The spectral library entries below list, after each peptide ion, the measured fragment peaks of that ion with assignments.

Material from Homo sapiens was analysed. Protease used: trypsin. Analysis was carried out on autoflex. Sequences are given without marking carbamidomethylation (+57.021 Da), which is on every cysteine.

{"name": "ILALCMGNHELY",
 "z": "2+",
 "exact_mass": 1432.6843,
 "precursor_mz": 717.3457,
 "x": [1023.402,1207.525,951.452,705.309,1136.481,732.331,977.411,804.382,863.370,298.211,1026.439,842.331,1030.475,913.366,883.418,1064.537,655.299,729.241,606.248,438.169,682.294,554.257,499.730,1090.495,706.322,1089.503,199.181,570.773,612.811,1006.396,1248.552,556.772,576.254,411.293,1140.540,458.242,976.430,626.808,551.250,1139.518,227.176,561.266,569.745,405.158,513.731,785.318,769.381,488.712,955.403,309.131,915.357,1162.525,569.207,491.215,661.306,1007.370,430.227,435.707,212.103,464.209,1322.615,713.289,1113.520,338.182],
 "int": [100,80,71,70,65,62,60,59,55,50,40,40,36,31,30,30,29,28,28,22,22,22,21,19,18,17,17,17,16,16,15,15,15,14,14,14,13,13,13,13,13,13,12,12,12,12,12,12,11,11,10,10,10,10,10,10,9,9,9,9,9,9,9,8],
 "label": ["y8","y10","","","y9","y6","","","y7","b3","","","","","","","","","","internal GNHE","","","","","","","a2","","","","","","","b4","","internal LALC","","b11^2","","b10","b2","y4","","","","","","","","internal GNH","","","","","","","","","","","","","",""]}
Posterior probability: 0.99

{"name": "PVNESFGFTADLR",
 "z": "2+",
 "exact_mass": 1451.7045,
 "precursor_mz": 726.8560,
 "x": [779.402,1013.503,1256.589,718.349,440.212,926.473,575.311,288.199,527.243,722.375,717.847,1142.554,311.171,656.304,474.265,412.219,615.839,709.846,646.317,1166.519,1056.464,331.122,1055.460,343.158,581.323,1125.542,413.216,619.782,851.392,953.400,612.287,661.321,546.291,660.802,709.343,492.201,244.092,632.342,879.399,482.219,1169.544,1267.562,519.271,705.313,714.306,640.818,638.293,567.269,655.517,576.772,980.443,920.488,314.210,1036.488,267.145,603.802,1052.488,969.391,1355.644,553.767,978.501,674.303,478.188,502.720],
 "int": [100,65,55,51,50,47,34,33,33,27,25,24,23,22,17,12,12,11,9,9,8,8,7,7,7,7,7,7,6,6,6,6,6,6,6,6,6,6,6,6,6,6,5,5,5,5,5,5,5,5,5,5,5,5,5,5,5,5,5,5,5,5,5,5],
 "label": ["y7","y9","y11","p-NH3^2","b4","y8","y5","y2","b5","y6","p-H2O^2","y10","b3","b6-H2O","y4","a4","","","a6","","","internal NES","","internal VNE","","","","y11-H2O^2","","","","","","","","","internal NE","","","","","","","","b7-NH3","","","","","","","","","","","","","","y12","","","b6","internal NESF",""]}
Posterior probability: 0.99